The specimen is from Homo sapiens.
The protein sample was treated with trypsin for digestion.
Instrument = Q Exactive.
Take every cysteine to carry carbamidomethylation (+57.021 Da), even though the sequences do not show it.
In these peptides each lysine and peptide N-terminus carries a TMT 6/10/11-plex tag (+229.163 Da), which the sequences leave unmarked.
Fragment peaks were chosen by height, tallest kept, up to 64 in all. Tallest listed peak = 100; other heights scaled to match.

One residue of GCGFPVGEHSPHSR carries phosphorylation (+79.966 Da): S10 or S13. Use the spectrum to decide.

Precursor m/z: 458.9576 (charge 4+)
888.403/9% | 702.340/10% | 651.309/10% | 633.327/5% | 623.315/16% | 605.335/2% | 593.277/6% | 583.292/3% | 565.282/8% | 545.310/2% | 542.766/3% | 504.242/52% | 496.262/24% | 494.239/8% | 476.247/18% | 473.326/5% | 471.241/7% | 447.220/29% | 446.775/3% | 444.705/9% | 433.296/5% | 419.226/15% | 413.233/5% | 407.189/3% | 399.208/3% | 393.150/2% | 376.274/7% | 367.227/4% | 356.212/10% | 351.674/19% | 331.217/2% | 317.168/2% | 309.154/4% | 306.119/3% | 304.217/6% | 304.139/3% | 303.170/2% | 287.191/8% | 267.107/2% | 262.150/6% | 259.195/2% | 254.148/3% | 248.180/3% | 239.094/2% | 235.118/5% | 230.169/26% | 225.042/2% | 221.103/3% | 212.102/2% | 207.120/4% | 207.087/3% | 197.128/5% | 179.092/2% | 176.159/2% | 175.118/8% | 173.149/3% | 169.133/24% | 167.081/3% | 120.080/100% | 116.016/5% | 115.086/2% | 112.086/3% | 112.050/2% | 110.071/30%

It is S10, and not S13, that fits y2 at 262.150, y3 at 399.208 and y4 at 496.262. Modification site S10, peptide GCGFPVGEHS[Phospho]PHSR.

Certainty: 0.99
Ions assigned: H immonium 110.071 | R-NH3 immonium 112.086 | F immonium 120.080 | internal-PV-CO 169.133 | y1 175.118 | internal-PV 197.128 | intact tag 230.169 | internal-PH 235.118 | internal-PVG 254.148 | a1 259.195 | y2 262.150 | internal-EH 267.107 | b1 287.191 | y6-H3PO4(2+) 351.674 | y3 399.208 | a2 419.226 | y8-H3PO4(2+) 444.705 | b2 447.220 | a3 476.247 | y9-H3PO4(2+) 494.239 | y4 496.262 | b3 504.242 | y10-H3PO4(2+) 542.766 | y5-H3PO4 565.282 | a4 623.315 | b4 651.309 | y6-H3PO4 702.340 | y8-H3PO4 888.403